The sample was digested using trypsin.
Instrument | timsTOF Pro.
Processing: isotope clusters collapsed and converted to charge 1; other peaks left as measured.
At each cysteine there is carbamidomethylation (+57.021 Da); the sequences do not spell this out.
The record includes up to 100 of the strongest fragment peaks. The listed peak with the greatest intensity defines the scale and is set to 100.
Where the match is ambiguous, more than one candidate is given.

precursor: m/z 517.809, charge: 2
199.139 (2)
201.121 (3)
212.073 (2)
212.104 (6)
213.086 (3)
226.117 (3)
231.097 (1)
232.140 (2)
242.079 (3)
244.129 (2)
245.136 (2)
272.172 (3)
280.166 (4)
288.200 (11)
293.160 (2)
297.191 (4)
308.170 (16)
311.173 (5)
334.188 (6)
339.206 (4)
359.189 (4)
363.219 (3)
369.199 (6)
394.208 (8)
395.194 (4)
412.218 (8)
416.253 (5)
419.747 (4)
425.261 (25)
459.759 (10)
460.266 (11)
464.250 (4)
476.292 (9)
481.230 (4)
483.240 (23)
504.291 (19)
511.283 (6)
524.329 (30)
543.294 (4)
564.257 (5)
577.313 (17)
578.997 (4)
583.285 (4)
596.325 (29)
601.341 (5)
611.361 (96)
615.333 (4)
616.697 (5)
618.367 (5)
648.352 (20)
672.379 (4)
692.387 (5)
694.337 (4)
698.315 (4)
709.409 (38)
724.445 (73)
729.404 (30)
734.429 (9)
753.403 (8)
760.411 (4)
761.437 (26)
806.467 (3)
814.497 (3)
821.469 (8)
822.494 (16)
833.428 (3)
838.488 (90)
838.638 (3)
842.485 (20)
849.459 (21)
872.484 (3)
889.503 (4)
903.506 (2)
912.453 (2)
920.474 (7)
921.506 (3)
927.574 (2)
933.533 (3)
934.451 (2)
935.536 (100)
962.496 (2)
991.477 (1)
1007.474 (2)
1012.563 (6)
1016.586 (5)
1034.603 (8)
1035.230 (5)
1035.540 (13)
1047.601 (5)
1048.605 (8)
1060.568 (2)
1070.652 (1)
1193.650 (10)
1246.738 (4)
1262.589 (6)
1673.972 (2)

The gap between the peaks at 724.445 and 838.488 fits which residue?
The peaks are 114.043 apart, matching asparagine (N) with residue mass 114.043.

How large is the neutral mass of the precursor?
With 1.00728 as the proton mass, (m/z − 1.00728) × 2 = 1033.603 Da.

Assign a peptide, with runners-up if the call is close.
VPNISVHLR (confidence 0.99)

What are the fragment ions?
201.121 -> IS internal; 212.104 -> PN internal; 288.200 -> y2+; 293.160 -> b3-H2O+; 311.173 -> b3+; 412.218 -> PNIS internal; 419.747 -> y7++; 425.261 -> y3+; 459.759 -> y8-NH3++; 511.283 -> b5+; 524.329 -> y4+; 611.361 -> y5+; 724.445 -> y6+; 729.404 -> b7-H2O+; 821.469 -> y7-NH3+; 838.488 -> y7+; 842.485 -> b8-H2O+; 935.536 -> y8+; 1034.603 -> p+

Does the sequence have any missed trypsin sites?
Zero.